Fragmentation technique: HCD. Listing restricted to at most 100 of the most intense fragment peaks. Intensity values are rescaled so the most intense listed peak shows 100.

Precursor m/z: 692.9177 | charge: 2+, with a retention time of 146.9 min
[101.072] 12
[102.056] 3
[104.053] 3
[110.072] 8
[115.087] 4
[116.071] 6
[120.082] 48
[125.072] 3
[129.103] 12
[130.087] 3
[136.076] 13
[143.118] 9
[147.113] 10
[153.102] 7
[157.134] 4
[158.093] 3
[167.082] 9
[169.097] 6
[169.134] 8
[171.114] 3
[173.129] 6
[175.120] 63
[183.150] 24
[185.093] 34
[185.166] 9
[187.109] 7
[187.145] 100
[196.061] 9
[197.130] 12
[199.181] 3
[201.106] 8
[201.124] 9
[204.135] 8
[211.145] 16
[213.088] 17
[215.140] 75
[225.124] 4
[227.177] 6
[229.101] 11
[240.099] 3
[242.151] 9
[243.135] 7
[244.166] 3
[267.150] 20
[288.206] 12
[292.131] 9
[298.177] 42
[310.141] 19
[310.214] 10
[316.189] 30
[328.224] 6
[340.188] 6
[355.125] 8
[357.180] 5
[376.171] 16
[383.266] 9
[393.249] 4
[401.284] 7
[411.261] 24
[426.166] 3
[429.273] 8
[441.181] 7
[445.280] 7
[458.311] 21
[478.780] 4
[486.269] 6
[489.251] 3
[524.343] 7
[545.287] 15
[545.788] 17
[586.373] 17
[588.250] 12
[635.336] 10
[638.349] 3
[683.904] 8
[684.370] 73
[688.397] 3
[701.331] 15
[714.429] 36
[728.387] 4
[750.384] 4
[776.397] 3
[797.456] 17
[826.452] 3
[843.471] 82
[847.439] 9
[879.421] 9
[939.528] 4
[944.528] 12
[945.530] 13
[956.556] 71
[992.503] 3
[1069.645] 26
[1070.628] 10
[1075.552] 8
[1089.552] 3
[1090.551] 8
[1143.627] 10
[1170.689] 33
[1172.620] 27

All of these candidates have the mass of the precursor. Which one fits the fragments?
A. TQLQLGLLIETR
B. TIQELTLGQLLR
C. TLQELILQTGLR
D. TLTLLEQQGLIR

Answer: D (TLTLLEQQGLIR). Matched ions (b and y): 1 for A, 6 for B, 4 for C and 14 for D.

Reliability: 99%
Peak annotations:
187.145 a2
843.471 y7
215.140 b2
956.556 y8
175.120 y1
298.177 b3-H2O
714.429 y6
1170.689 y10
316.189 b3
1069.645 y9
411.261 b4-H2O
458.311 y4
586.373 y5
197.130 b2-H2O
288.206 y2
101.072 immonium Q
310.214 internal LTL-H2O
143.118 internal GL-CO
683.904 precursor-H2O^2+
429.273 b4
524.343 b5-H2O
243.135 internal LE
401.284 y3
227.177 internal LL
328.224 internal LTL
939.528 y8-NH3
478.780 y8^2+
225.124 internal LE-H2O
826.452 y7-NH3
158.093 y1-NH3
171.114 internal GL
199.181 internal LL-CO
102.056 immonium E